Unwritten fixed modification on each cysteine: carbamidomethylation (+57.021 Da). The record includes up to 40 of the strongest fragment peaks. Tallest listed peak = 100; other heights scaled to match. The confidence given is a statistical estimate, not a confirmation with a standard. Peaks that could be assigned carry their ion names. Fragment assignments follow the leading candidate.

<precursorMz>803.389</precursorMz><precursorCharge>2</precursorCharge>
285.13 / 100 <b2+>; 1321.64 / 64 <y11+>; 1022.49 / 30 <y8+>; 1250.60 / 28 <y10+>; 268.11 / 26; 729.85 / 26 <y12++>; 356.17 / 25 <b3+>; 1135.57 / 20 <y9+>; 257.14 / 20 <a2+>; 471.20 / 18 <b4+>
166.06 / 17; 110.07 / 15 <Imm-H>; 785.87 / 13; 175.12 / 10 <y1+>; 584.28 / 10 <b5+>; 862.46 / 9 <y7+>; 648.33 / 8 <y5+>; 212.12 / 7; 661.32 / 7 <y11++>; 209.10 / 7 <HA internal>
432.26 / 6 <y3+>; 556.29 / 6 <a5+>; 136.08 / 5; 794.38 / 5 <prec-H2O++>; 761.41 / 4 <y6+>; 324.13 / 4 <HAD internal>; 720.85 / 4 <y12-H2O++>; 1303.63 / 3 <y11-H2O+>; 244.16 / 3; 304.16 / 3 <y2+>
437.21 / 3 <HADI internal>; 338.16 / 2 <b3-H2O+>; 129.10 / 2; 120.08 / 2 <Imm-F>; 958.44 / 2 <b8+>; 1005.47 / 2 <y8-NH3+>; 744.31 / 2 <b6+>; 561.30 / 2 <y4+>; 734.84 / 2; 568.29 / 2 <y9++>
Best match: FHADICTLSEKER - 0.99
PTMs: only the fixed ones | Theoretical neutral mass: 1604.7617 Da | Share of listed intensity explained: 85% | Cleavages seen: 12 of 12 | Protein's organism: Homo sapiens

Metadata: Sample origin: Homo sapiens. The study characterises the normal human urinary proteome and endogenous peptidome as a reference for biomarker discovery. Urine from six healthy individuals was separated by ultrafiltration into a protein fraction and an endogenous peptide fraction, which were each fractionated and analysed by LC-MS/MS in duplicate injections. The sample: material: urine; clinical group: healthy; extract: protein fraction (ultrafiltration retentate, digested); fraction: fraction 7-9; method: LC-MS/MS, Q Exactive. Dissociation method: HCD.